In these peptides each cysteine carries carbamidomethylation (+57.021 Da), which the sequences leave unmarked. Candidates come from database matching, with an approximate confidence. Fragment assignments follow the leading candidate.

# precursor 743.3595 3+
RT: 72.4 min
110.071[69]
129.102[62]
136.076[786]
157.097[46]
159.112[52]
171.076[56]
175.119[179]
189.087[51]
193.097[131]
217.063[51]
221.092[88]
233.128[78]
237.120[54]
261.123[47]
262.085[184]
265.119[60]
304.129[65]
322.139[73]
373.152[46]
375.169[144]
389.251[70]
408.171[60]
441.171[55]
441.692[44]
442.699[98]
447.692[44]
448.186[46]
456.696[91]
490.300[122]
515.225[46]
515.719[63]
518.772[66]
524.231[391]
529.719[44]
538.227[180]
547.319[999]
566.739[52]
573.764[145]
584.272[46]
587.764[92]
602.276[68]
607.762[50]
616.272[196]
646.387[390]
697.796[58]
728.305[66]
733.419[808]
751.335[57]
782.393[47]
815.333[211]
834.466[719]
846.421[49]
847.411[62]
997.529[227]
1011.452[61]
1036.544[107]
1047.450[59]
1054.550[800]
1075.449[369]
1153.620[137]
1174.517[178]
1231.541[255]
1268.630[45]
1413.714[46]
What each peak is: 110.071 (immonium H), 129.102 (VG-CO internal), 136.076 (immonium Y), 157.097 (VG internal), 171.076 (TS-H2O internal), 175.119 (y1), 189.087 (TS internal), 193.097 (GY-CO internal), 221.092 (GY internal), 233.128 (PY-CO internal), 261.123 (PY internal), 262.085 (b2), 265.119 (YT internal), 304.129 (GYT-H2O internal), 322.139 (GYT internal), 375.169 (b3), 389.251 (y3), 408.171 (b7++), 441.171 (TDHS internal), 447.692 (b8-H2O++), 448.186 (b8-NH3++), 456.696 (b8++), 490.300 (y4), 518.772 (y10-H2O++), 529.719 (b9-NH3++), 538.227 (b9++), 547.319 (y5), 587.764 (b10++), 607.762 (b11-NH3++), 616.272 (b11++), 646.387 (y6), 728.305 (b6), 733.419 (y7), 751.335 (b7-CH4SO), 815.333 (b7), 834.466 (y8), 997.529 (y9), 1011.452 (b9-CH4SO), 1036.544 (y10-H2O), 1047.450 (a9), 1054.550 (y10), 1075.449 (b9), 1153.620 (y11), 1174.517 (b10), 1231.541 (b11)
Top candidate: M(ox)NLTDHSPYVGYTSVGTTLR, very strong
Mods: oxidation on M1
Calculated monoisotopic mass: 2227.0579 Da
Mass error: -0.6 ppm
Bonds covered: 15 of 19
From protein: Phospholipase A1 (AXG93_223s1230, A0A176W5H7)
Residues: 478-497

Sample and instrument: The sample comes from Marchantia polymorpha. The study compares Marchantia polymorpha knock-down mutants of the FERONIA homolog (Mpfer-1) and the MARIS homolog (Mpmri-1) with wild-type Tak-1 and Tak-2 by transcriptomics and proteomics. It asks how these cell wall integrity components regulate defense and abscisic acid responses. Recorded for this sample: run type: fraction series; material: thallus with rhizoids; pooled conditions: Tak-1, Tak-2, Mpfer-1, Mpmri-1; extract: strong cation exchange fractionation; fraction: SCX fraction 8. The proteins had been digested by trypsin. Instrument: Q Exactive Plus, HCD.